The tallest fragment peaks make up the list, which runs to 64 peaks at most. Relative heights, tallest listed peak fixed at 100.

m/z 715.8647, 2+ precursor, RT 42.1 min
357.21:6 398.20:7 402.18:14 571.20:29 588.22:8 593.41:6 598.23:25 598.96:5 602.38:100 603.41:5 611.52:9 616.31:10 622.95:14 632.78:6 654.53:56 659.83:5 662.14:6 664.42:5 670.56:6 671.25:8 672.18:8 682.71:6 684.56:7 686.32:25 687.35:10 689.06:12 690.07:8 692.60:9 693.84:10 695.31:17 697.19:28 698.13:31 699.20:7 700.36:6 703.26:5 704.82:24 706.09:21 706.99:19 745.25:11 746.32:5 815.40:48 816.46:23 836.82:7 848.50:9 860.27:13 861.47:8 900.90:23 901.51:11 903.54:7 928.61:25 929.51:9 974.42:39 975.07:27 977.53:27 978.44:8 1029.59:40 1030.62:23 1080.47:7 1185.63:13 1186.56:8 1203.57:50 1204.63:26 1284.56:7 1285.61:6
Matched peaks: y5 = 571.20, y6 = 686.32, y7 = 815.40, y8 = 928.61, y9 = 1029.59, y10 = 1203.57, y10^2 = 602.38, b3 = 402.18, b5 = 616.31, b6 = 745.25, b7 = 860.27, b11 = 1284.56, y3-H2O = 357.21, b5-H2O = 598.23, a5 = 588.22, b10 or y10-H2O = 1185.63, y6 M+1 = 687.35, b6 M+1 = 746.32, y7 M+1 = 816.46, b7 M+1 = 861.47, y8 M+1 = 929.51, y9 M+1 = 1030.62, y10 M+1 = 1204.63, b11 M+1 = 1285.61
Best candidate: NIC[Propionamide]TIEDPVEVK
Confidence: 99%
Molecular formula: C61H103N15O22S | Matched intensity: 50% | Bond coverage: 7 of 11 | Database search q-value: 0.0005 | Precursor neutral mass: 1429.715 Da | Order not fixed by the main ion series: N1-I2, P8-V11

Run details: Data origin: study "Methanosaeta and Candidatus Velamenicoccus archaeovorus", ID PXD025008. Sample details: run type: fraction series; organism: Methanosaeta and Candidatus Velamenicoccus archaeovorus (enrichment culture); material: cells; medium: methanogenic medium with limonene as carbon source; fraction: gel slice 01. Protein cleavage by trypsin. MS instrument: LTQ Orbitrap Velos | fragmentation: CID. Fragment m/z values are accurate only to about 0.5.